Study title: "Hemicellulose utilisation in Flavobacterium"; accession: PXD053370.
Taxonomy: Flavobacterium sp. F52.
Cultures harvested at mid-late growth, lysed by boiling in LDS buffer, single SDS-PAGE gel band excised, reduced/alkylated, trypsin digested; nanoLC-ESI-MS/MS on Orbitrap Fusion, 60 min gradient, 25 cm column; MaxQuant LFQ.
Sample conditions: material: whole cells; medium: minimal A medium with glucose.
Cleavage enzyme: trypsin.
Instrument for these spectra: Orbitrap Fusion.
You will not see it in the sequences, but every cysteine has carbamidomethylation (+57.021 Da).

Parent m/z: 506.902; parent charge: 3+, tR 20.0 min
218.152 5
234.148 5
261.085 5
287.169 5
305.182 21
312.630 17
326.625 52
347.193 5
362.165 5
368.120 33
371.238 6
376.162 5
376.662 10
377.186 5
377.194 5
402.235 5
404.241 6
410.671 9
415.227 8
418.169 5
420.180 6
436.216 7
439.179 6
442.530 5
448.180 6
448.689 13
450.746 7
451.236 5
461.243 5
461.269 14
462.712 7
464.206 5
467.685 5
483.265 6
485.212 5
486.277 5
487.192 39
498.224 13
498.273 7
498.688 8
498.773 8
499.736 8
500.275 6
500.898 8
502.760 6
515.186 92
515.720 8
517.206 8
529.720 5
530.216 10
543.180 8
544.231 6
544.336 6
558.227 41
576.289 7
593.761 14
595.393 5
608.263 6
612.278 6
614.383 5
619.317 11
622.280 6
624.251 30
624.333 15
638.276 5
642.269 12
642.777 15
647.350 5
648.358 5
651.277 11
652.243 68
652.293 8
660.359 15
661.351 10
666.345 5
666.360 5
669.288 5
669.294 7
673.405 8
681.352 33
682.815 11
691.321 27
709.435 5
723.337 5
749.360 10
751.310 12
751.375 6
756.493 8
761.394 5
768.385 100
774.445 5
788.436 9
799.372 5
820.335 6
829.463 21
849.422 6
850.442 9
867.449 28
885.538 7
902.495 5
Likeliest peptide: HDDFHVSGYGVSAK (confidence 0.99)
Matched intensity: 58%; Cleavages seen: 11 of 13; Order not fixed by the main ion series: A13-K14
Matched peaks: y2 at 218.152; y3-H2O at 287.169; y3 at 305.182; b5 2+ at 326.625; b3 at 368.120; b6 2+ at 376.162; y4 at 404.241; b7-H2O 2+ at 410.671; b8-H2O 2+ at 439.179; b8 2+ at 448.180; y5 at 461.269; a4 at 487.192; precursor-H2O 3+ at 500.898; y10 2+ at 502.760; b4 at 515.186; b9 2+ at 529.720; b10 2+ at 558.227; y11 2+ at 576.289; a5 at 624.251; y6 at 624.333; b12-H2O 2+ at 642.269; b12 2+ at 651.277; b5 at 652.243; y7 at 681.352; y13-NH3 2+ at 682.815; y13 2+ at 691.321; b6 at 751.310; y8 at 768.385; b7-H2O at 820.335; y9 at 867.449